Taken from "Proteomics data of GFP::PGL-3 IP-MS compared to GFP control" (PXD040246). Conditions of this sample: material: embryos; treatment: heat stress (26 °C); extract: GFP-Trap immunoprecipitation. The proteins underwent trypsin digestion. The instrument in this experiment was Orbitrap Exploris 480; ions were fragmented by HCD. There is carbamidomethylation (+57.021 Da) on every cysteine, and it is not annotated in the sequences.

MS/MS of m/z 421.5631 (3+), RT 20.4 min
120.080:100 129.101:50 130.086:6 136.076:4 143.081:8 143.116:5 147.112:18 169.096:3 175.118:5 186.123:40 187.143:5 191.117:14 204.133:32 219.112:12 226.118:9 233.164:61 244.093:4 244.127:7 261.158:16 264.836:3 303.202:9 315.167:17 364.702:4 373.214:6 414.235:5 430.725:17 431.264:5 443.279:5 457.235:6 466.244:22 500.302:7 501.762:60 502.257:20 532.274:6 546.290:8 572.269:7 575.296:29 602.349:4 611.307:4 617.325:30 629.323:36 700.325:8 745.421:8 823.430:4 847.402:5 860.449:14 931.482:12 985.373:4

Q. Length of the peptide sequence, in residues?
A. It has 12 residues.

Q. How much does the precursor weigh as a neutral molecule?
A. 1261.667 Da, calculated as (m/z − 1.00728) × 3.

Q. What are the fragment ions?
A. 120.080 -> imm F; 129.101 -> y1-H2O; 130.086 -> y1-NH3; 143.081 -> int. AA; 147.112 -> y1; 186.123 -> y2-H2O; 191.117 -> int. FA-CO; 204.133 -> y2; 219.112 -> int. FA; 233.164 -> a2; 244.093 -> int. DQ; 244.127 -> int. DK; 261.158 -> b2; 303.202 -> y3; 315.167 -> b6-NH3²⁺; 364.702 -> y7-NH3²⁺; 373.214 -> y7²⁺; 414.235 -> y4-NH3; 430.725 -> y8²⁺; 431.264 -> y4; 457.235 -> y9-H2O²⁺; 466.244 -> y9²⁺; 501.762 -> y10²⁺; 546.290 -> y5; 575.296 -> y11²⁺; 617.325 -> y6; 629.323 -> b6-NH3; 745.421 -> y7; 860.449 -> y8; 931.482 -> y9

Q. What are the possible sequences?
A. LFAADKADQVGK
Assignment confidence: 99%